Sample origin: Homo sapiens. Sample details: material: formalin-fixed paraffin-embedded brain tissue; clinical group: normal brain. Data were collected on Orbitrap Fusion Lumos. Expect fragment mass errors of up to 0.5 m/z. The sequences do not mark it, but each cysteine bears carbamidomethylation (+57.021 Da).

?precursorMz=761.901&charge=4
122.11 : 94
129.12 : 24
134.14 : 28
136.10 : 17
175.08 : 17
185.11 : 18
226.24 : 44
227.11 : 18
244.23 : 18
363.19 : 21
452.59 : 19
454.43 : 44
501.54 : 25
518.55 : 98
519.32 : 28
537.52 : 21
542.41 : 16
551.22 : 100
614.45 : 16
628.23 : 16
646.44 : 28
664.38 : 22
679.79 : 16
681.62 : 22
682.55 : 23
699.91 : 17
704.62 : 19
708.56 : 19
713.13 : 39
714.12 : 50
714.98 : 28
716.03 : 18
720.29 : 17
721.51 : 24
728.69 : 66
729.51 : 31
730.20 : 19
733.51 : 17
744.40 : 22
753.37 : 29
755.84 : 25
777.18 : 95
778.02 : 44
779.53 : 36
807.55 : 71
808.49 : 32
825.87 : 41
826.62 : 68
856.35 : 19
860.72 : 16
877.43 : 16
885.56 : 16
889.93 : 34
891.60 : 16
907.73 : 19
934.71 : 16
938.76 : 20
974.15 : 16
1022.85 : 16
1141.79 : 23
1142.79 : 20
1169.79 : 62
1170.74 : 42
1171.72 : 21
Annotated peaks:
mz,ion
175.08,y1
907.73,y8
454.43,y8++
825.87,y15++
551.22,y15+++
889.93,y16++
938.76,y17++
974.15,y18++
1022.85,y19++
934.71,y27+++
244.23,b3
542.41,b6
807.55,b9
501.54,b11++
1169.79,b13
777.18,y15-H3PO4++
226.24,b3-H2O
808.49,b9 13C
1170.74,b13 13C
Putative peptide: AATAARPPAPPPAPQPPSPTPS(ph)PPRPTLAR
Conf.: about even
Other contenders: AATAARPPAPPPAPQPPSPT(ph)PSPPRPTLAR (less likely); AATAARPPAPPPAPQPPS(ph)PTPSPPRPTLAR (less likely)
Same sequence; the site is what is uncertain.
Protein match: Proline-rich AKT1 substrate 1 (AKT1S1, Q96B36) | Protein positions: 71-100 | Measured neutral mass: 3043.575 Da